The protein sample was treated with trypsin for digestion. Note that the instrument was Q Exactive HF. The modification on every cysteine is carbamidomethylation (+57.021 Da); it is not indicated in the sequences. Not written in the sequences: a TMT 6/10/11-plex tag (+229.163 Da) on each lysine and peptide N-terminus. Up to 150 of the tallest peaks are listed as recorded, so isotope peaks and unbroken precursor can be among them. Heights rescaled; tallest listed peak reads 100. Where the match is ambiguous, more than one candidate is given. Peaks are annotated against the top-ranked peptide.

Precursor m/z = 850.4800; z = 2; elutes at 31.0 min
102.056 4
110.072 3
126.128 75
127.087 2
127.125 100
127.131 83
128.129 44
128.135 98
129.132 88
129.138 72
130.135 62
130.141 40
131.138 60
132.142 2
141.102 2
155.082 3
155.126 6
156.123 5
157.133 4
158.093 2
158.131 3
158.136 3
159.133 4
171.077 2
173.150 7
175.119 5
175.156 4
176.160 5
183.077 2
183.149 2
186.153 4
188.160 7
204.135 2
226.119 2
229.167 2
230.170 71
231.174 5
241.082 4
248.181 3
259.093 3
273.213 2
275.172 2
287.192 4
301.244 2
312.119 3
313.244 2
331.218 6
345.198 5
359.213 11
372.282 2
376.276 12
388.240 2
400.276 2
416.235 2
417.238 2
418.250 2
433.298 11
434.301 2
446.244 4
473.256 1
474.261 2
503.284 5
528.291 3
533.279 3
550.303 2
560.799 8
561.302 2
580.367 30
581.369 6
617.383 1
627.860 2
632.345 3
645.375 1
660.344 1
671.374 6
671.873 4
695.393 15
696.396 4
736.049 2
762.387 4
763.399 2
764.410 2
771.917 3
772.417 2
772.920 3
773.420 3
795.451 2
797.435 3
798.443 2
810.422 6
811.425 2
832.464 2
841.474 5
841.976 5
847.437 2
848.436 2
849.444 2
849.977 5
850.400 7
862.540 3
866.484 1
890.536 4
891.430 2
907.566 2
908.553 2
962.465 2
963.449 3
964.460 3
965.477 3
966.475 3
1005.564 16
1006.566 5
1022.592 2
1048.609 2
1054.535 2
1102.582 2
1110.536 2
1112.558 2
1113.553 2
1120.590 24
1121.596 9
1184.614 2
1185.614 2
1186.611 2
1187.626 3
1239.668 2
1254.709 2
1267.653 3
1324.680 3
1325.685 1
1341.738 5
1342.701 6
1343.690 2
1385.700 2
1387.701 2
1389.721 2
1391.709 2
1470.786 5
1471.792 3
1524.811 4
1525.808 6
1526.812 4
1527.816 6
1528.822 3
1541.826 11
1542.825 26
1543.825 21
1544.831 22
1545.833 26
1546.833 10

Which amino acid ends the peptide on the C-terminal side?
Lysine [K].

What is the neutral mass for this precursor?
Neutral mass: 1698.945 Da; formula: (m/z − 1.00728) × 2.

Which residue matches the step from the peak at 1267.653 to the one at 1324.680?
Gap: 57.027 | Match: glycine (G) | Residue mass: 57.021

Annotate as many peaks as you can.
376.276  y(1)+ +K
433.298  y(2)+ +G
580.367  y(3)+ +F
695.393  y(4)+ +D
810.422  y(5)+ +D
1254.709  y(7)+ +SK
627.860  y(7)++
1341.738  y(8)+ +S
671.374  y(8)++
359.213  b(1)+ +E
446.244  b(2)+ +S
533.279  b(3)+ +S
890.536  b(4)+ +K
1005.564  b(5)+ +D
503.284  b(5)++
1120.590  b(6)+ +D
560.799  b(6)++
1267.653  b(7)+ +F
1324.680  b(8)+ +G
1102.582  b(6)-H2O+
331.218  a(1)+
418.250  a(2)+
862.540  a(4)+
1239.668  a(7)+
841.474  precursor-H2O++
102.056  immonium E
230.170  intact tag
126.128  reporter
127.125  reporter
127.131  reporter
128.129  reporter
128.135  reporter
129.132  reporter
129.138  reporter
130.135  reporter
130.141  reporter
131.138  reporter
132.142  reporter isotope
231.174  intact tag isotope
434.301  y(2)+ isotope
561.302  b(6)++ isotope
581.369  y(3)+ isotope
671.873  y(8)++ isotope
696.396  y(4)+ isotope
811.425  y(5)+ isotope
841.976  precursor-H2O++ isotope
1006.566  b(5)+ isotope
1121.596  b(6)+ isotope
1325.685  b(8)+ isotope

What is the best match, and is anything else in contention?
ESSKDDFGK (99%)

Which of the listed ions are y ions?
y1, y2, y3, y4, y5, y7 and y8.

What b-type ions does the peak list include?
b1, b2, b3, b4, b5, b6, b7 and b8.

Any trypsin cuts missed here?
Total missed: 1 (after K4).

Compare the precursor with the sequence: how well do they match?
theoretical_mz=850.4771; error=+3.4 ppm.